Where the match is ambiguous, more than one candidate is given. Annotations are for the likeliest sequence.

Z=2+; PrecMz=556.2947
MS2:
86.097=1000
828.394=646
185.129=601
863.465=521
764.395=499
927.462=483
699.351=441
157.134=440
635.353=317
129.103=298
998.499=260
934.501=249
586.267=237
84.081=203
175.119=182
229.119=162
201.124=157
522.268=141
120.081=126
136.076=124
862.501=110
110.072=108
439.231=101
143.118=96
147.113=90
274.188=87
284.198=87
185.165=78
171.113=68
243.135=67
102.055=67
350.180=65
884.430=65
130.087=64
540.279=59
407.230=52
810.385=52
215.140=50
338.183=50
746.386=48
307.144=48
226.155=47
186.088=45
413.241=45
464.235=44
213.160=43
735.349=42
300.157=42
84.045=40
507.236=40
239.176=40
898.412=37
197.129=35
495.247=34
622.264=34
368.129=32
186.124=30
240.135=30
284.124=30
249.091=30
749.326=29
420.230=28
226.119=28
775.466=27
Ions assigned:
- imm. E-H2O, 84.045
- imm. L/I, 86.097
- imm. E, 102.055
- imm. Y, 136.076
- AV-CO internal, 143.118
- a2+, 157.134
- AV internal, 171.113
- y1+, 175.119
- b2+, 185.129
- VE-CO internal, 201.124
- EI-CO internal, 215.140
- VE internal, 229.119
- EI internal, 243.135
- M[Oxidation]T internal, 249.091
- b3+, 284.198
- AVE internal, 300.157
- y2+, 338.183
- y5++, 350.180
- b4+, 413.241
- y3+, 439.231
- y7++, 464.235
- y4-CH4SO+, 522.268
- y4+, 586.267
- y5-CH4SO+, 635.353
- y5+, 699.351
- y6-CH4SO+, 764.395
- y6-H2O+, 810.385
- y6+, 828.394
- y7-CH4SO+, 863.465
- y7+, 927.462
- y8-CH4SO+, 934.501
- y8+, 998.499
Interpretation: LAVEIM[Oxidation]TYR
Certainty: 99%
Mods: oxidation on M6; Chemical formula: C49H82N12O15S; Mass error: +0.5 ppm; Matched intensity: 78%; Bond coverage: 8 of 8; Order not fixed by the main ion series: none

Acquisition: Species sampled: Borreliella burgdorferi. Recorded for this sample: run type: fraction series; strain: B31-5A4; extract: total proteome, high pH reversed-phase fractionation; fraction: fraction 6.